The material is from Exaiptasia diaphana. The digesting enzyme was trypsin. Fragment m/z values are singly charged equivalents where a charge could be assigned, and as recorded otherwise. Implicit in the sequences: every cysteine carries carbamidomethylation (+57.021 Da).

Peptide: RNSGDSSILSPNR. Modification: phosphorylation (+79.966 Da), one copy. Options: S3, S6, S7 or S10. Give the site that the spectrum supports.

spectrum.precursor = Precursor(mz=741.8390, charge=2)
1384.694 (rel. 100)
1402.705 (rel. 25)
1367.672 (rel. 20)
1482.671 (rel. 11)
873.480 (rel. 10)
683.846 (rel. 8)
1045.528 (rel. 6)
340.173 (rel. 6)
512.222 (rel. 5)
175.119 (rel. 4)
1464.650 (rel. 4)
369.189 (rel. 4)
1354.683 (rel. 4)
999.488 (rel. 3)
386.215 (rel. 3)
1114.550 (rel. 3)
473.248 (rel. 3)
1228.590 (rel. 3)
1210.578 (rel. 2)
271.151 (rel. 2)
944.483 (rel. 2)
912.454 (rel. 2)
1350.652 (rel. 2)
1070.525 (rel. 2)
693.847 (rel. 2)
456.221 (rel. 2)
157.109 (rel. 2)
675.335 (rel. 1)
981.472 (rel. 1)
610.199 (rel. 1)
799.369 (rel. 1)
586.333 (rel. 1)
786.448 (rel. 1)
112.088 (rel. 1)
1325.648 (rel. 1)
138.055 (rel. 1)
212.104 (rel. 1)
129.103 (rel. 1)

With the modification on S3 there is a fit to b5+ at 610.199, y8+ at 873.480 and y10+ at 1045.528; with it on S6 there is not. b5+ at 610.199, y8+ at 873.480 and y10+ at 1045.528 can be matched with the modification on S3, but not with it on S7. Agreement with y4+ at 473.248, y8+ at 873.480 and y10+ at 1045.528 is found for S3 but not for S10. It is on S3, making the peptide RNS(ph)GDSSILSPNR.

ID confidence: 99%
Assigned peaks:
1482.671 precursor+
873.480 y8+
1045.528 y10+
340.173 b3-H3PO4+
512.222 b5-H3PO4+
175.119 y1+
369.189 y3-NH3+
999.488 b10-H3PO4+
386.215 y3+
1114.550 y11-H3PO4+
473.248 y4+
1228.590 y12-H3PO4+
1210.578 b12-H3PO4+
271.151 b2+
912.454 b9-H3PO4+
456.221 y4-NH3+
157.109 y1-H2O+
610.199 b5+
799.369 b8-H3PO4+
586.333 y5+
786.448 y7+
112.088 immonium R-NH3